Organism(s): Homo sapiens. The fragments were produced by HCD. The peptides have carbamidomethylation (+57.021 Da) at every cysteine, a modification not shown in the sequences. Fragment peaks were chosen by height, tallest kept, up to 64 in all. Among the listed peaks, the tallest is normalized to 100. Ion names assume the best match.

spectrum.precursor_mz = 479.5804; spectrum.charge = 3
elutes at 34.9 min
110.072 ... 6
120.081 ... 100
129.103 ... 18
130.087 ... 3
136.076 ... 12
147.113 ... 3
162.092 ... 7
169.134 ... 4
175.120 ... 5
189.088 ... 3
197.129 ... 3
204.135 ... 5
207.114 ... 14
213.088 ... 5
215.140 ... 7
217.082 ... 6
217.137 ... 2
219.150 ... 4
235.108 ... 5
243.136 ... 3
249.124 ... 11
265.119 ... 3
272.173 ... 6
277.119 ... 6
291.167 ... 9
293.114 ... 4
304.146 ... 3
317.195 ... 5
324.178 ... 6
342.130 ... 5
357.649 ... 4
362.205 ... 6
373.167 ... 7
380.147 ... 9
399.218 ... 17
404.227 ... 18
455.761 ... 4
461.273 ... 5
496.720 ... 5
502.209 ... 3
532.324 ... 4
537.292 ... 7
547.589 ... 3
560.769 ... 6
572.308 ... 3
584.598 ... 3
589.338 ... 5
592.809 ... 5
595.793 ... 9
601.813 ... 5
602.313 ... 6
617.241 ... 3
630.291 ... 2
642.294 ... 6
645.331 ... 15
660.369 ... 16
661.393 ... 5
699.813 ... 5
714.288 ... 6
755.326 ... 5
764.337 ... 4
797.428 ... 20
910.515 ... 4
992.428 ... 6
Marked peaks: 147.113 is y_1, 204.135 is y_2, 291.167 is y_3, 362.205 is y_4, 461.273 is y_5, 589.338 is y_6, 660.369 is y_7, 797.428 is y_8, 399.218 is y_8(2+), 910.515 is y_9, 455.761 is y_9(2+), 537.292 is y_10(2+), 601.813 is y_11(2+), 645.331 is y_12(2+), 235.108 is b_2, 129.103 is y_1-18, 130.087 is y_1-17, 572.308 is y_6-17, 592.809 is y_11-18(2+), 207.114 is a_2, 189.088 is internal-SE-28, 217.082 is internal-SE, 265.119 is internal-EY-28, 293.114 is internal-EY, 380.147 is internal-SEY, 110.072 is Imm-H, 120.081 is Imm-F, 136.076 is Imm-Y, 602.313 is y_11(2+)+i
Proposed peptide: FSEYIHAQVASGK [99%]
Mods: none | Monoisotopic mass: 1435.7096 Da | Intensity explained: 63% | Cleavages seen: 12 of 12 | Order not shown by the fragments: none